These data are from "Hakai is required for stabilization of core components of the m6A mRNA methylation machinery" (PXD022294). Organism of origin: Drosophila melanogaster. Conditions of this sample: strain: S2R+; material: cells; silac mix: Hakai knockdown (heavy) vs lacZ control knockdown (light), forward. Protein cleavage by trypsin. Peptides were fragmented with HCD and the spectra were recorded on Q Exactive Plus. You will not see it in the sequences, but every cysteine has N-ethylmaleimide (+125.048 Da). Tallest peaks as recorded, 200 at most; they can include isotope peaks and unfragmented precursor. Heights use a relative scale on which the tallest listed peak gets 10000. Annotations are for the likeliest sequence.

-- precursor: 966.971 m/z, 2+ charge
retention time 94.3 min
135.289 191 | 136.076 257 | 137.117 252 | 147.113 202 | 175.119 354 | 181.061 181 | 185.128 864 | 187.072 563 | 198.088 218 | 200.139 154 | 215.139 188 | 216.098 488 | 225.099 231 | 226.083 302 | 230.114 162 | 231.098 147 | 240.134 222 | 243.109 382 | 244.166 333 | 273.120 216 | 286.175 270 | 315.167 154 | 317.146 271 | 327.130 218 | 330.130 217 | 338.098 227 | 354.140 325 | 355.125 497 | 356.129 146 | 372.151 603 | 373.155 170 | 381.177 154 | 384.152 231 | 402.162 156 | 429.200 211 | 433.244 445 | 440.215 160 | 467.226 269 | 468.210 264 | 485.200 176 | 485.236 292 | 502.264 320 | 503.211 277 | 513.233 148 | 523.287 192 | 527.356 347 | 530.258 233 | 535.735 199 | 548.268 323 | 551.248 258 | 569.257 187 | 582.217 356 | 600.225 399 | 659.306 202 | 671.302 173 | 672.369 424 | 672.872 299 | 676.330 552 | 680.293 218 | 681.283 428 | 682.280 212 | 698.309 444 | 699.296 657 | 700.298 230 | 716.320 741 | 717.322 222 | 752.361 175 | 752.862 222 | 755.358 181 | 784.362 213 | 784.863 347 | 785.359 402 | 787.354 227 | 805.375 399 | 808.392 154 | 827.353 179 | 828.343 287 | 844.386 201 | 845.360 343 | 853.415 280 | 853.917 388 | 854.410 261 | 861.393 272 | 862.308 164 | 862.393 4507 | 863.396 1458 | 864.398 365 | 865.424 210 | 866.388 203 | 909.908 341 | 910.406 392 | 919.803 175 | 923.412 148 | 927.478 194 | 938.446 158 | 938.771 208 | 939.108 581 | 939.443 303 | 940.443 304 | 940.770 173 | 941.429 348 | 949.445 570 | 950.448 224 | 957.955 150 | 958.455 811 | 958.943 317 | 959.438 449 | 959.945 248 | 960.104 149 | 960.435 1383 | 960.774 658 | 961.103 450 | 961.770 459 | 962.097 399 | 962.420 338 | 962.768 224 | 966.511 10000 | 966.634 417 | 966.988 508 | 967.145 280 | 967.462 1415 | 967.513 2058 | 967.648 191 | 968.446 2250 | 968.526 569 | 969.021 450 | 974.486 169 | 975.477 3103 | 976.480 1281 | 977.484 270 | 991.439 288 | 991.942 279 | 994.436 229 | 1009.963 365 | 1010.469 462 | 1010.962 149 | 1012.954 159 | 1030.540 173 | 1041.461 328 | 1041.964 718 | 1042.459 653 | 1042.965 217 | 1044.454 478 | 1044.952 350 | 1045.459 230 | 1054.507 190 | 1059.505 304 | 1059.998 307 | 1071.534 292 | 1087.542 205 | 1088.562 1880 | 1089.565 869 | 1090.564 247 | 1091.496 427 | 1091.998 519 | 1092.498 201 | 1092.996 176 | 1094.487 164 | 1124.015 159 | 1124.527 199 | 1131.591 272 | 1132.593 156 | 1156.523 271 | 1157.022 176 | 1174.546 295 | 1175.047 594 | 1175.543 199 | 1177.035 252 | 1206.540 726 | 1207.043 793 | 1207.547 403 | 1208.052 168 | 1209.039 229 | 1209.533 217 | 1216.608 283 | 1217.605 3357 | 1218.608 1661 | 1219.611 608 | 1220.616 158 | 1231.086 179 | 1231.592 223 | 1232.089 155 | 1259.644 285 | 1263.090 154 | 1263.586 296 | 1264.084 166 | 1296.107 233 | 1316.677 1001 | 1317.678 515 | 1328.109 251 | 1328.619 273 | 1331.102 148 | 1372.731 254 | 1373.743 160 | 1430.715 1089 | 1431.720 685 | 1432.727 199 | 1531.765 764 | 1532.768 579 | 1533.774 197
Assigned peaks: 185.128 y(1), 187.072 b(2), 198.088 int. SQ-H2O, 216.098 int. SQ, 230.114 int. QT, 286.175 y(2), 315.167 int. TNV, 317.146 int. SQT, 384.152 b(4)-H2O, 402.162 b(4), 433.244 y(3), 485.200 b(5)-H2O, 503.211 b(5), 530.258 y(4)-H2O, 548.268 y(4), 600.225 b(6)-NH3, 659.306 y(5)-NH3, 676.330 y(5), 698.309 b(7)-H2O, 699.296 b(7)-NH3, 700.298 b(7)-NH3 iso1, 716.320 b(7), 717.322 b(7) iso1, 787.354 y(6)-H2O, 805.375 y(6), 827.353 b(8)-H2O, 828.343 b(8)-NH3, 844.386 y(7)-H2O, 845.360 b(8), 862.393 y(7), 863.396 y(7) iso1, 864.398 y(7) iso2, 865.424 y(15)-NH3^2, 938.446 y(16)^2, 940.443 b(9)-H2O, 941.429 b(9)-NH3, 957.955 precursor-H2O^2, 958.455 b(9), 975.477 y(8), 976.480 y(8) iso1, 977.484 y(8) iso2, 1054.507 b(10)-NH3, 1071.534 b(10), 1088.562 y(9), 1089.565 y(9) iso1, 1090.564 y(9) iso2, 1217.605 y(10), 1218.608 y(10) iso1, 1219.611 y(10) iso2, 1220.616 y(10) iso3, 1316.677 y(11), 1317.678 y(11) iso1, 1430.715 y(12), 1431.720 y(12) iso1, 1432.727 y(12) iso2, 1531.765 y(13), 1532.768 y(13) iso1, 1533.774 y(13) iso2
Peptide: GESQTNVEIIGEQDFTR[Label:13C(6)15N(4)], probability 90%
Explained intensity: 40% | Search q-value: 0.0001 | Organism: Drosophila melanogaster | Measured neutral mass: 1931.927 Da | Order not fixed by the main ion series: S3-Q4